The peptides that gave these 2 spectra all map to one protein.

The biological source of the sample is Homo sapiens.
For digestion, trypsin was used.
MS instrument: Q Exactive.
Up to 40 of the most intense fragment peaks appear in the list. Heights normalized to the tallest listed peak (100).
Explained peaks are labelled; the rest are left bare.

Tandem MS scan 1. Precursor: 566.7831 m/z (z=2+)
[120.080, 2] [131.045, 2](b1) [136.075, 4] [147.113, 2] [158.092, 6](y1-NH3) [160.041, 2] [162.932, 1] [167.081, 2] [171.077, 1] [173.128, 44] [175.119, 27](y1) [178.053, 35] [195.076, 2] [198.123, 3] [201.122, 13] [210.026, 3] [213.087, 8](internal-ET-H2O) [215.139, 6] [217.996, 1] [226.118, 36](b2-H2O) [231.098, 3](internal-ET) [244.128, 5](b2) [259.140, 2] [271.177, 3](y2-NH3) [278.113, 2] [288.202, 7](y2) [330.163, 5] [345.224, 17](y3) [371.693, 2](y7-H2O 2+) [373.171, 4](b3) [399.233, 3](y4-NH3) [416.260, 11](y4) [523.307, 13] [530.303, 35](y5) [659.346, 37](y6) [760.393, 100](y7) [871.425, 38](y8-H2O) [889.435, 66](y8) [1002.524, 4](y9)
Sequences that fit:
1) (carb)-SLETENAGLR | probable

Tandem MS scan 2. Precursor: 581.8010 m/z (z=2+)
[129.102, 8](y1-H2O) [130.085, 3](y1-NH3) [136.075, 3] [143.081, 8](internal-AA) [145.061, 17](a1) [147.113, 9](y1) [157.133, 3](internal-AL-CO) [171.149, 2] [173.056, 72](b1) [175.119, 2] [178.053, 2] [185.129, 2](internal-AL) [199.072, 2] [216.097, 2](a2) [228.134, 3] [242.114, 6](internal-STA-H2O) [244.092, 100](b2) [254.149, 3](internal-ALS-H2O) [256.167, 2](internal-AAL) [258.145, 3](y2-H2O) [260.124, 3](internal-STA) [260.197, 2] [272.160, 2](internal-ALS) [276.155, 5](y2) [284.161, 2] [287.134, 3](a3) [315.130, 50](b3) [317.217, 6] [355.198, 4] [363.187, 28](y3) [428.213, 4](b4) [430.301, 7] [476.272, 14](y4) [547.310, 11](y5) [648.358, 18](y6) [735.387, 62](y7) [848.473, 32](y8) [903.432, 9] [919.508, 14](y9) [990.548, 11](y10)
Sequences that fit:
1) (carb)-EAALSTALSEK | probable

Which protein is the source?
Prelamin-A/C (LMNA, P02545).

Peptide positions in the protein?
SLETENAGLR (51-60), EAALSTALSEK (145-155).

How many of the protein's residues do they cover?
3% coverage, from 21 of 664 residues.